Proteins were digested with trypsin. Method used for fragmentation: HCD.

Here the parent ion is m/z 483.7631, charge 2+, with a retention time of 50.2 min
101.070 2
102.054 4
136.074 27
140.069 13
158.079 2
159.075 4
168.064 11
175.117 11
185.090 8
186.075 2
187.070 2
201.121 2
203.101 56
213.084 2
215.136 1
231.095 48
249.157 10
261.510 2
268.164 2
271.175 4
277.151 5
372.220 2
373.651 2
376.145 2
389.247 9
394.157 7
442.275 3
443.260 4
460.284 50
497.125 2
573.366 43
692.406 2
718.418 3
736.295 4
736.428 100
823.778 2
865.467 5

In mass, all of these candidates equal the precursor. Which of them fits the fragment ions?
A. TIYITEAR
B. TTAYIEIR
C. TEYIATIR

Answer: C
Matched ions (b and y): 3 for A, 3 for B and 8 for C.

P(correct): 90%
Ions assigned: imm. E at 102.054; imm. Y at 136.074; y1 at 175.117; a2 at 203.101; b2-H2O at 213.084; int(TI) at 215.136; b2 at 231.095; int(YI-CO) at 249.157; y2-NH3 at 271.175; int(YI) at 277.151; y3-NH3 at 372.220; b3-H2O at 376.145; y3 at 389.247; b3 at 394.157; y4-H2O at 442.275; y4-NH3 at 443.260; y4 at 460.284; y5 at 573.366; y6-H2O at 718.418; y6 at 736.428; y7 at 865.467